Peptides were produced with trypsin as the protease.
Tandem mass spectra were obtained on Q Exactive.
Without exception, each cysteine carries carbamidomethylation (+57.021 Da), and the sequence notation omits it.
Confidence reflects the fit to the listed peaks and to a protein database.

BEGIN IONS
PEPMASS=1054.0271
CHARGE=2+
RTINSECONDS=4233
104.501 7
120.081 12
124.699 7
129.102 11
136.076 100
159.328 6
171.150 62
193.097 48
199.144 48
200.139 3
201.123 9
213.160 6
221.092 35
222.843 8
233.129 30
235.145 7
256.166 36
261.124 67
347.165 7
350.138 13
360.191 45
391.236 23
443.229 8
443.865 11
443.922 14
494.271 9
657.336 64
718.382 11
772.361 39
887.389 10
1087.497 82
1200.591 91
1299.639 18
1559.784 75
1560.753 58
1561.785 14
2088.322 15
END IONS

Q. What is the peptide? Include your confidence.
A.
1) VVGYEPYVISLDDYYVGR, very strong

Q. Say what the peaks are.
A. 136.076: imm(Y), 171.150: a2, 193.097: internal GY-CO, 199.144: b2, 201.123: internal IS, 213.160: internal VI, 221.092: internal GY, 233.129: internal PY-CO, 256.166: b3, 261.124: internal PY, 350.138: internal GYE, 360.191: internal PYV, 494.271: y4, 657.336: y5, 772.361: y6, 887.389: y7, 1087.497: y9, 1200.591: y10, 1559.784: y13

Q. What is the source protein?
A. AAA+ ATPase domain-containing protein (HMPREF9195_02261, A0AA87NSS3, Treponema medium), residues 310 to 327.

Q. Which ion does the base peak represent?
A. m/z 136.076 is imm(Y): the immonium ion of tyrosine.

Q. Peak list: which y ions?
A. y4, y5, y6, y7, y9, y10 and y13.